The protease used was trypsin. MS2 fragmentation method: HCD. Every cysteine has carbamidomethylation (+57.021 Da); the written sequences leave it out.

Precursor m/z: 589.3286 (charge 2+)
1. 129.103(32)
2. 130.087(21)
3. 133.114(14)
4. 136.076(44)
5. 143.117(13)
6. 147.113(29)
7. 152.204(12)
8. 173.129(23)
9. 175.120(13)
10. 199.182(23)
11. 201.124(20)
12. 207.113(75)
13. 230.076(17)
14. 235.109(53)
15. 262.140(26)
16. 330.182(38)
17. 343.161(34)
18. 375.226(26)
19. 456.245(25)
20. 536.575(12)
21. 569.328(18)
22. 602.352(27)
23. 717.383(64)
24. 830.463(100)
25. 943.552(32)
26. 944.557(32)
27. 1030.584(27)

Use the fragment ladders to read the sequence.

In neutral form, the 2+ precursor at m/z 589.3286 has a mass of 1176.643 Da.

The y series is read from the C-terminus and starts from water plus a proton (19.018):
y1 147.113: +128.095 = K
y2 262.140: +115.027 = D
y3 375.226: +113.086 = L/I
y5 602.352: +227.126 = a gap that fits A + R, or L/I + N, or Q + V (order open)
y6 717.383: +115.031 = D
y7 830.463: +113.080 = L/I
y8 943.552: +113.089 = L/I
y9 1030.584: +87.032 = S
What is left from the last y ion to MH+: 147.07 = F

Sequence with mass gaps: FSLLD[227.126]LDK. L is written for L/I.

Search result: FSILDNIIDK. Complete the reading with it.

227.126 Da is NI, whose residues add up to 227.127.
The peptide's calculated mass is 1176.639 Da.

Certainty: 99%
Interpreted peaks: [(830.463, "y7"), (207.113, "a2"), (717.383, "y6"), (235.109, "b2"), (330.182, "b3-H2O"), (343.161, "int. LDN"), (129.103, "y1-H2O"), (944.557, "y8 isotope"), (943.552, "y8"), (147.113, "y1"), (602.352, "y5"), (1030.584, "y9"), (375.226, "y3"), (262.140, "y2"), (456.245, "int. ILDN"), (173.129, "int. SI-CO"), (130.087, "y1-NH3"), (201.124, "int. SI"), (230.076, "int. DN")]